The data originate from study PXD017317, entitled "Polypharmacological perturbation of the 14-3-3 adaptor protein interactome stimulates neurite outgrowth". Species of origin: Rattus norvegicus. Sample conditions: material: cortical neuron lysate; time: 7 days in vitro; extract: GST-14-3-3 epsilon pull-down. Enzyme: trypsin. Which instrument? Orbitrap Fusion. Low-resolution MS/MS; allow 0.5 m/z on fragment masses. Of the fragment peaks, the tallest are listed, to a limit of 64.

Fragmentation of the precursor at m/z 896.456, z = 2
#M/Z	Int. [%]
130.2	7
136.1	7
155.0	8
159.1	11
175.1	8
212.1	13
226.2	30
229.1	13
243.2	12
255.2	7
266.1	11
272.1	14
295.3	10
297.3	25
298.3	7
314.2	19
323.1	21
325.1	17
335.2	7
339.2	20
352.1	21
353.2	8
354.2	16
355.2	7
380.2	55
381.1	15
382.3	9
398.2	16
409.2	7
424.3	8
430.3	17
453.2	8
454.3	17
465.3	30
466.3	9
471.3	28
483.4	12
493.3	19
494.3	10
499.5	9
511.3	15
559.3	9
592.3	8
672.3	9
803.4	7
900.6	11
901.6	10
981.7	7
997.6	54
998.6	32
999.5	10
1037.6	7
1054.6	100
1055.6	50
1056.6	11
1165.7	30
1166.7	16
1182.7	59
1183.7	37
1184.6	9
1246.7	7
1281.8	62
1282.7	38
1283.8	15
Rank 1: EGPGGIVQGPPMLEASPR - 99%
Chemical formula: C77H126N22O25S | Calculated mass: 1790.8985 Da | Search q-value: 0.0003 | From protein: CDC42 effector protein (Rho GTPase binding) 4 (Predicted), isoform CRA_a (Cdc42ep4, A0A8I5Y758) | Position in protein: 238-255 | Order not fixed by the main ion series: E1-G5, A15-S16
Assignments:
y10: 1054.6
y12: 1281.8
y11: 1182.7
b5-H2O: 380.2
y9: 997.6
y10 M+1: 1055.6
y12 M+1: 1282.7
y11 M+1: 1183.7
y9 M+1: 998.6
y11-NH3: 1165.7
b4-H2O: 323.1
b6-H2O: 493.3
y4: 430.3
b5: 398.2
y11-NH3 M+1: 1166.7
b6: 511.3
b5-H2O M+1: 381.1
y2: 272.1
a6: 483.4
y8: 900.6
a2: 159.1
b3-H2O: 266.1
y9++: 499.5
y6: 672.3
y5: 559.3
y1: 175.1
y7: 803.4
y10-NH3: 1037.6
y2-NH3: 255.2